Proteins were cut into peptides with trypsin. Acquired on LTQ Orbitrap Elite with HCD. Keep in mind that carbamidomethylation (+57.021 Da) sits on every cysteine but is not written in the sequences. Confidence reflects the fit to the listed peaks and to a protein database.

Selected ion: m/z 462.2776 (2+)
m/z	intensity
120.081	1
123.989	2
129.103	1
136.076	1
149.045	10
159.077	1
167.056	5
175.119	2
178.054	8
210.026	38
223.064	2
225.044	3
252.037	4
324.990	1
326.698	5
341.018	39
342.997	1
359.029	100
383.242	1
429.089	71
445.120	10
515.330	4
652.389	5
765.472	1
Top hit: SAIHNILR
Assignment confidence: highly likely, 90%
Close rivals: none close
PTMs: none
Precursor error: +6.3 ppm
Explained intensity: 7%
Cleavages seen: 4 of 7
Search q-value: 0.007
Observed mass: 922.541 Da
Order not fixed by the main ion series: S1-A2, N5-L7
Matched peaks:
- 175.12: y1
- 515.33: y4
- 652.39: y5
- 326.70: y5^2
- 765.47: y6
- 383.24: y6^2
- 159.08: b2